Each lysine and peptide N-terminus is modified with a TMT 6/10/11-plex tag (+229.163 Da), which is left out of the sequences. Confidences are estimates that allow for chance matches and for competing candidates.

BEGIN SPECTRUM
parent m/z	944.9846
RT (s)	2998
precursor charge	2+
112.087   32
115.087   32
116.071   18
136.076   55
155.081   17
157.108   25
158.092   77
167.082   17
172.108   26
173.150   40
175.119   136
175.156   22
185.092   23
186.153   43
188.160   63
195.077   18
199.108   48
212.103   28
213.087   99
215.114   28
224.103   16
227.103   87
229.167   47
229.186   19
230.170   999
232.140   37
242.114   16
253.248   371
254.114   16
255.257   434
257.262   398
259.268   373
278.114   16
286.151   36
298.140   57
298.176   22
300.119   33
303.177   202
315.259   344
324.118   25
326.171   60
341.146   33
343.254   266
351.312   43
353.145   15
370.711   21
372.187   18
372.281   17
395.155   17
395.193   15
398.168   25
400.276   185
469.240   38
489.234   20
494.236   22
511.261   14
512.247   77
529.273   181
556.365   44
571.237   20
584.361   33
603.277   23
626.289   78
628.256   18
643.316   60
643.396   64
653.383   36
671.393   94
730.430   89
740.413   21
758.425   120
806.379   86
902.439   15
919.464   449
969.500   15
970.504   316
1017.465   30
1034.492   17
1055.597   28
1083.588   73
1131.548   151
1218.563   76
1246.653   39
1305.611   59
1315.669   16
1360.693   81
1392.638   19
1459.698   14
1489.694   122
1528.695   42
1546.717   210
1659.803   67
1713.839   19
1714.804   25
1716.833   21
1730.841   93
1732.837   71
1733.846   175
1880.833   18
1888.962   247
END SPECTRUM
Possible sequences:
- IGPSSSPDIYNPEAGR (0.99)
Modified residues: only the fixed ones
Theoretical neutral mass: 1887.9529 Da
Precursor error: +0.9 ppm
Explained intensity: 68%
Backbone bonds with an ion: 14 of 15
Peptide ends: one end was not made by the enzyme
Labelled peaks: 230.170 cleaved tag | 919.464 y8 | 315.259 a1 | 970.504 b8 | 343.254 b1 | 1888.962 precursor | 1546.717 y15 | 303.177 y3 | 400.276 b2 | 529.273 y5 | 1131.548 y10 | 175.119 y1 | 1489.694 y14 | 758.425 b6 | 213.087 PD internal | 671.393 b5 | 730.430 a6 | 227.103 PE internal | 806.379 y7 | 1360.693 b11 | 626.289 y6-NH3 | 512.247 y5-NH3 | 158.092 y1-NH3 | 1083.588 b9 | 643.396 a5 | 643.316 y6 | 326.171 PDI internal | 1305.611 y12 | 298.140 PEA internal | 136.076 imm Y | 199.108 PE-CO internal | 556.365 a4 | 1528.695 y15-H2O | 1246.653 b10 | 232.140 y2 | 286.151 y3-NH3 | 653.383 b5-H2O | 300.119 SPD internal | 584.361 b4 | 341.146 NPE internal | 112.087 imm R-NH3 | 1017.465 y9-NH3 | 215.114 y2-NH3 | 212.103 NP internal | 1055.597 a9 | 157.108 y1-H2O | 603.277 PDIYN internal | 185.092 PS internal | 740.413 b6-H2O | 571.237 PSSSPD internal | 489.234 PDIY internal | 1392.638 y13 | 1034.492 y9 | 155.081 GP internal | 372.281 a2 | 167.082 PS-H2O internal | 242.114 GPS internal | 224.103 GPS-H2O internal | 278.114 YN internal | 902.439 y8-NH3 | 511.261 y5-H2O

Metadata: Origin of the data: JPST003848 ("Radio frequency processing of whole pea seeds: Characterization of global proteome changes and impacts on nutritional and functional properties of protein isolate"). Species of origin: Lathyrus oleraceus subsp. oleraceus. Recorded for this sample: material: seed protein isolate. The proteins underwent trypsin digestion. These spectra were measured on Q Exactive.